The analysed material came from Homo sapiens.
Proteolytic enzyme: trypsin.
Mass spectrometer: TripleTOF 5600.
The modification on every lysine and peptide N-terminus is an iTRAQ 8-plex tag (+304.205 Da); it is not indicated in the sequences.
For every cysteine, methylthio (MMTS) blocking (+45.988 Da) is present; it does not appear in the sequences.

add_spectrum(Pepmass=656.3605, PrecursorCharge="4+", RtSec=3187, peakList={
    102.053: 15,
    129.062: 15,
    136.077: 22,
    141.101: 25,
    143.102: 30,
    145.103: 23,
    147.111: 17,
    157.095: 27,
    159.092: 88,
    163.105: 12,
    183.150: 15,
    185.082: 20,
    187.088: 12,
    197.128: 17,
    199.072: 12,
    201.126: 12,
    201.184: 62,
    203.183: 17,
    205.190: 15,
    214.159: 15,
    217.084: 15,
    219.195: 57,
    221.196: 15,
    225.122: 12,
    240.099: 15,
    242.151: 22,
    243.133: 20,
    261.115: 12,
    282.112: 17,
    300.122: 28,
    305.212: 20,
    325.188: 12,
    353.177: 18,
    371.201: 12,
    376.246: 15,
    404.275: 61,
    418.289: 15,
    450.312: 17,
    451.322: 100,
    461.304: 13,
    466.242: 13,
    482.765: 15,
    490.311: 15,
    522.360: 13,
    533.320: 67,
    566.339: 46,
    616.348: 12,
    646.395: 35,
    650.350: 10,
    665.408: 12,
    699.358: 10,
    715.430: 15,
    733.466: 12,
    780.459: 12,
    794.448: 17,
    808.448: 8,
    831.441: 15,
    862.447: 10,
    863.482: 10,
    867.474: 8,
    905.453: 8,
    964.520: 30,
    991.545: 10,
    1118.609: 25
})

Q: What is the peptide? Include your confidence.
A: VELSEQQLQLWPSDVDK
How sure: confident
Competing matches: none

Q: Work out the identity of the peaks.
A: 102.053: Imm-E; 159.092: Imm-W; 305.212: whole tag; 404.275: b1; 451.322: y1; 482.765: y6 2+; 533.320: b2; 566.339: y2; 646.395: b3; 665.408: y3; 715.430: b4-H2O; 808.448: y11-NH3 2+; 867.474: y5; 964.520: y6; 1118.609: b7

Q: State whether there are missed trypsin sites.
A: Missed cleavages: none.